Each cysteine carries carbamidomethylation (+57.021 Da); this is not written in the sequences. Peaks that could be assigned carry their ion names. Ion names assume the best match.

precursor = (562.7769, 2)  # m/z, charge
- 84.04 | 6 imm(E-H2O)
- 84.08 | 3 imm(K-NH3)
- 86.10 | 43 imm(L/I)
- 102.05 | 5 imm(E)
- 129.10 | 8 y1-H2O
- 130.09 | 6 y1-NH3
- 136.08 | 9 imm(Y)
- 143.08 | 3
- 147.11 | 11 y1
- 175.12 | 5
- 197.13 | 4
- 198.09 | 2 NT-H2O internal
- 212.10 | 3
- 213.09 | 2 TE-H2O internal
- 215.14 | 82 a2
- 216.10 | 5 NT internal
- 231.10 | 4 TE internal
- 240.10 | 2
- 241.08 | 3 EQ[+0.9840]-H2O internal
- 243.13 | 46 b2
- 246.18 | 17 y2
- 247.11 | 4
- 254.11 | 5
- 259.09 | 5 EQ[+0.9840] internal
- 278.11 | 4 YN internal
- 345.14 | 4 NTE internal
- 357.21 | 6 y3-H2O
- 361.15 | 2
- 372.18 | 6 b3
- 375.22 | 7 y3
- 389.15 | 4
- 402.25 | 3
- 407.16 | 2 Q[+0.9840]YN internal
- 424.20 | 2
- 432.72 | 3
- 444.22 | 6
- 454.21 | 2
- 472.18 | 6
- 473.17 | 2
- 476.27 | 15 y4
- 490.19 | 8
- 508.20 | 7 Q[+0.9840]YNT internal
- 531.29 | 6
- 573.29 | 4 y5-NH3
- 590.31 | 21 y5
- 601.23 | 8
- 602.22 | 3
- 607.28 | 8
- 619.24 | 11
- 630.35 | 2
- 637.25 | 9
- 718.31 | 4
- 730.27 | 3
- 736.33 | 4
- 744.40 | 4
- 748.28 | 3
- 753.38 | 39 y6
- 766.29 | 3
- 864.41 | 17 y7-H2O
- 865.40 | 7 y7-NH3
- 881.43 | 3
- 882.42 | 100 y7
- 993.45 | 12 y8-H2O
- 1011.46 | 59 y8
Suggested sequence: IEQ[+0.9840]YNTEVK (almost certain)
Modifications: deamidation on Q3 | Molecular formula: C49H77N11O19 | Theoretical neutral mass: 1123.5397 Da | Mass error: -0.4 ppm | Share of listed intensity explained: 81% | Backbone bonds with an ion: 8 of 8

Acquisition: Sample organism: Lathyrus oleraceus. Experimental condition: material: chloroplast membrane fraction; extract: sucrose gradient membrane fraction, in-gel tryptic digest. Proteins were subjected to digestion with trypsin. Mass spectrometer: Orbitrap Eclipse.